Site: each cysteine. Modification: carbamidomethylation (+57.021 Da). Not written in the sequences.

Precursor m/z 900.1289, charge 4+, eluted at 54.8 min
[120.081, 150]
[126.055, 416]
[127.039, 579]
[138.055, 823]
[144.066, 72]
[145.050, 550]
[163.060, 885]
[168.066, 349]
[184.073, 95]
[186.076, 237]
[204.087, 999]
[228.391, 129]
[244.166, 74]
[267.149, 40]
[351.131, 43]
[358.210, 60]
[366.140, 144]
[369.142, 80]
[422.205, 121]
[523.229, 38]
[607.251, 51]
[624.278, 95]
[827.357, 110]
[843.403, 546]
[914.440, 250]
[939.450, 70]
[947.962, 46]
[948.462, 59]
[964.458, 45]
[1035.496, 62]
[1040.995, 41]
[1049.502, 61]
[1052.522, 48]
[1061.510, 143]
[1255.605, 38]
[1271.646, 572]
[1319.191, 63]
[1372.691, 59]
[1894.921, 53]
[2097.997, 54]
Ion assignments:
* 120.081 = immonium F
* 138.055 = HexNAc fragment oxonium
* 144.066 = HexNAc fragment oxonium
* 168.066 = HexNAc-2H2O oxonium
* 186.076 = HexNAc-H2O oxonium
* 204.087 = HexNAc oxonium
* 244.166 = y2
* 267.149 = a2
* 358.210 = y3
* 366.140 = HexHexNAc oxonium
* 422.205 = y7(2+)
* 523.229 = b4
* 607.251 = b5-NH3
* 624.278 = b5
* 843.403 = y7
* 914.440 = y8
* 947.962 = Y0(2+)
* 948.462 = Y0(2+) 13C
* 964.458 = b8-NH3
* 1035.496 = b9-NH3
* 1049.502 = Y1(2+)
* 1052.522 = b9
* 1061.510 = y9
* 1271.646 = y11
* 1372.691 = y12
* 1894.921 = Y0
* 2097.997 = Y1
Best hit: FFN[Glycan:HexNAc2Hex8]NTPLFAPCVENPK
P(correct): 90%
Modified residues: an N-glycan of composition HexNAc2Hex8 on N3; Mass error: -0.9 ppm; Explained intensity: 63%; Stretches of unproven order: F1-N4, P6-L7, P10-E13, P15-K16

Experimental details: The study's record names Spodoptera frugiperda and Trichoplusia ni. Qualitative glycoproteomic survey of the native N-glycoproteome of insect cell lines used for recombinant protein production, looking for non-human glycan features such as phosphorylcholine and glucuronic acid. Whole-cell tryptic digests were enriched for glycopeptides by ion-pairing HILIC, and individual fractions were analysed by LC-MS/MS. These runs are fractions of a single pooled Sf9 sample. The sample: strain: Sf9; material: whole cell lysate; medium: IPL-41 medium without additives; time: 4 days; extract: tryptic glycopeptides, IP-HILIC enriched; fraction: IP-HILIC fraction 35. Proteolysis: trypsin. Spectra were acquired on Orbitrap Exploris 480.